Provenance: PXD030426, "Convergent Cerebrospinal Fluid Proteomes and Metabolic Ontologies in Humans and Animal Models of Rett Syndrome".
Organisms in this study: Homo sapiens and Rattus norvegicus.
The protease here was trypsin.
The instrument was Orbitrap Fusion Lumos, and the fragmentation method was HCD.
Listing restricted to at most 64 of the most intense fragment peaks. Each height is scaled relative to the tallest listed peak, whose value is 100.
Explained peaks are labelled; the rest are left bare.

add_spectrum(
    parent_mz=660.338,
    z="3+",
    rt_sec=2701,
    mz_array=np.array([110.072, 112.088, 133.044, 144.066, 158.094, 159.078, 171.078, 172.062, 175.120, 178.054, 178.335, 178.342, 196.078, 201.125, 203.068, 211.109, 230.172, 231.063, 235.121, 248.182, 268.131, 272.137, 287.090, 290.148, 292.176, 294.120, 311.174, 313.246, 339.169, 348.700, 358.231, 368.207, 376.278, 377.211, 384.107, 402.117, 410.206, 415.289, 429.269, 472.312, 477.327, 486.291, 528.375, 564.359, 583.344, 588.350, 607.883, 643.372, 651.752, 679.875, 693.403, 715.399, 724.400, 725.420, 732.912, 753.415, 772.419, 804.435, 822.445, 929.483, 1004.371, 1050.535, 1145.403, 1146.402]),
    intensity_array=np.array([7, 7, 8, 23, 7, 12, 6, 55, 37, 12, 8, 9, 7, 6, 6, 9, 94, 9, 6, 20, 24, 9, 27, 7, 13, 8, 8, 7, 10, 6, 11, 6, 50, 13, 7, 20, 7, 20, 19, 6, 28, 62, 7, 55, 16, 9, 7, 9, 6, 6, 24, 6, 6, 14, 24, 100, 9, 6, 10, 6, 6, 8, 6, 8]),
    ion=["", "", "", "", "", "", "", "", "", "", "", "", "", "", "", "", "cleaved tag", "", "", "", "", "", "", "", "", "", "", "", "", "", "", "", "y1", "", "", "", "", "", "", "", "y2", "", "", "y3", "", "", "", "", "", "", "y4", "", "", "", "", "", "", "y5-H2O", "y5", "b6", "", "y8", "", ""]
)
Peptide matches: {"(tmt)-ADDLGK(succ)GGNEESTK(tmt)": "40%"}
Measured neutral mass: 1977.992 Da